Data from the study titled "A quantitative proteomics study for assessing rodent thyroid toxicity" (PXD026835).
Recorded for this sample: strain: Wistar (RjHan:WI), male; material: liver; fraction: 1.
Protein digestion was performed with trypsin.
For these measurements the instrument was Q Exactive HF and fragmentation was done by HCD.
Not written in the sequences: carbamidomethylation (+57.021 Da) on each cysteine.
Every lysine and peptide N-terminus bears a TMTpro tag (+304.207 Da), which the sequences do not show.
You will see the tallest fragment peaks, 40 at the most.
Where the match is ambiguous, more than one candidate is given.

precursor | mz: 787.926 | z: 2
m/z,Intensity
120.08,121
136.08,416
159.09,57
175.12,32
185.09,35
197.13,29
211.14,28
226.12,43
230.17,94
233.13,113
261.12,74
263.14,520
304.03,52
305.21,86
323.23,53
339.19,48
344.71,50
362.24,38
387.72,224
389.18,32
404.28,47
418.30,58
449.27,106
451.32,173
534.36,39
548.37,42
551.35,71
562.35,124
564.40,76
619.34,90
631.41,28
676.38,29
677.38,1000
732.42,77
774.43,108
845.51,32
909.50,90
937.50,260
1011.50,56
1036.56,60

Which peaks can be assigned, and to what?
| m/z | ion |
|---|---|
| 263.14 | y2 +PF |
| 362.24 | b1 +G |
| 449.27 | b2 +S |
| 562.35 | b3 +I |
| 677.38 | b4 +D |
| 774.43 | b5 +P |
| 937.50 | b6 +Y |
| 1036.56 | b7 +V |
| 534.36 | a3 |
| 909.50 | a6 |
| 211.14 | int. LP |
| 233.13 | int. PY-CO |
| 261.12 | int. PY |
| 120.08 | Imm-F |
| 136.08 | Imm-Y |
| 305.21 | tag ion |

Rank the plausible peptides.
  GSIDPYVYLPF (99%)

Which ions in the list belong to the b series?
b1, b2, b3, b4, b5, b6 and b7.

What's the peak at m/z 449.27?
The peak at m/z 449.27 is the ion b2, which here means the first 2 residues (GS), charge 1+.

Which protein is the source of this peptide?
Cytochrome P450 3A1 (Cyp3a1, P04800), residues 426 to 436; number of other genes with the same peptide: 5.

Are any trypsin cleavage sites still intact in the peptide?
Count: 0.